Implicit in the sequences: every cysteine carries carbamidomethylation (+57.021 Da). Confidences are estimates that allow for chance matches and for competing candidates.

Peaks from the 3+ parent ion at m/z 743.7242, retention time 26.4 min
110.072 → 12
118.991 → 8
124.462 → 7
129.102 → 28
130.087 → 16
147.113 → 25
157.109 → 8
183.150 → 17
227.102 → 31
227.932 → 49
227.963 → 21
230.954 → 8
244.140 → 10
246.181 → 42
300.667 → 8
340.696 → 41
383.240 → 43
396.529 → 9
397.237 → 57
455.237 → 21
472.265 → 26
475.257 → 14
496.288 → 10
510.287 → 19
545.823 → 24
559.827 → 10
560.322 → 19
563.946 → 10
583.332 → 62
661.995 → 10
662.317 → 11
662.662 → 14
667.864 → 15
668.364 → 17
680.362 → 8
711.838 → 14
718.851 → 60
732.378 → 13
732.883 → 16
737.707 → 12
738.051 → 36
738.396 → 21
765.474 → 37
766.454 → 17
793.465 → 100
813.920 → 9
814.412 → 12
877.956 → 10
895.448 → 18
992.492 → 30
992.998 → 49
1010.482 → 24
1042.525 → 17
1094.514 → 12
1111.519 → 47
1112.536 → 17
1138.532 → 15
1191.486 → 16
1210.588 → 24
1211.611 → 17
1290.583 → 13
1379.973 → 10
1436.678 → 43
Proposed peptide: RSPNKPLPEVTDEYKNDVK
ID confidence: near certain
Also possible: none found
PTMs: none; Elemental formula: C97H157N27O33; Precursor error: +3.2 ppm; Matched intensity: 66%; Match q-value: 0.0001; Observed mass: 2228.151 Da
Peak assignments: 147.11 [y(1)]; 246.18 [y(2)]; 475.26 [y(4)]; 895.45 [y(7)]; 1010.48 [y(8)]; 1111.52 [y(9)]; 1210.59 [y(10)]; 1436.68 [y(12)]; 718.85 [y(12)^2]; 244.14 [b(2)]; 455.24 [b(4)]; 583.33 [b(5)]; 340.70 [b(6)^2]; 793.47 [b(7)]; 397.24 [b(7)^2]; 510.29 [b(9)^2]; 559.83 [b(10)^2]; 667.86 [b(12)^2]; 732.38 [b(13)^2]; 813.92 [b(14)^2]; 877.96 [b(15)^2]; 992.49 [b(17)^2]; 129.10 [y(1)-H2O]; 130.09 [y(1)-NH3]; 1094.51 [y(9)-NH3]; 765.47 [a(7)]; 737.71 [prec-H2O^3]; 738.05 [prec-NH3^3]; 227.10 [int(PE)]; 668.36 [b(12)^2+i]; 732.88 [b(13)^2+i]; 993.00 [b(17)^2+i]

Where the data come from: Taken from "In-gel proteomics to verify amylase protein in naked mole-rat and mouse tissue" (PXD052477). Organisms in this study: Mus musculus and Heterocephalus glaber. Enzyme used for proteolysis: trypsin. Acquisition details: instrument Orbitrap Exploris 480, fragmentation HCD.